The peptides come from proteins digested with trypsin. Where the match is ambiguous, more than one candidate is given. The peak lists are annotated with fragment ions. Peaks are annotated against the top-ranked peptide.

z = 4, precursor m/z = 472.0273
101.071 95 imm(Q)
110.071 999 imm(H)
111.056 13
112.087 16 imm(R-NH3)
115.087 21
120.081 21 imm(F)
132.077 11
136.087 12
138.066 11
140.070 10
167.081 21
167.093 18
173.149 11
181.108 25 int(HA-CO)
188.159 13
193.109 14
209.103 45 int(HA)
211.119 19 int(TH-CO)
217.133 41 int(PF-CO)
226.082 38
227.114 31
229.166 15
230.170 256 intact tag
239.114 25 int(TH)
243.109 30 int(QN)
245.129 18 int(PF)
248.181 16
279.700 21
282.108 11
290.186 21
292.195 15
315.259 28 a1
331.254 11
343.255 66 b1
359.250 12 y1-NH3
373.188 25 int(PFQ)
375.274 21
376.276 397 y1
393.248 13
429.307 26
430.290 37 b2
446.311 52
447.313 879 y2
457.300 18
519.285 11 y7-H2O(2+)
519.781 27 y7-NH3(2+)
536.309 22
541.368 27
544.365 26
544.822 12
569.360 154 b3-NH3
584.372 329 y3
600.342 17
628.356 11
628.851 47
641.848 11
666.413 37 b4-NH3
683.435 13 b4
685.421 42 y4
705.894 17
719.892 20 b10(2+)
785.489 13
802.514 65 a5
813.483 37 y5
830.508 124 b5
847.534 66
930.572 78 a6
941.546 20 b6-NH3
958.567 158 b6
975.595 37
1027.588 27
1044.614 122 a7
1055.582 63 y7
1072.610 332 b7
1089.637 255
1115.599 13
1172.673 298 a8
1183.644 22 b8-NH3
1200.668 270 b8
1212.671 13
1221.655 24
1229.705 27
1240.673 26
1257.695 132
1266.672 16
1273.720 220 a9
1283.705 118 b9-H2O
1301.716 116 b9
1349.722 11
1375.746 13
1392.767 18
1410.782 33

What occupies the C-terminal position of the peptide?
It is lysine (K).

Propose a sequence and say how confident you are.
#1 (tmt)-LSRPFQNQTHAK(tmt) - 99%

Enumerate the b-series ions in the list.
b1, b2, b4, b5, b6, b7, b8, b9 and b10.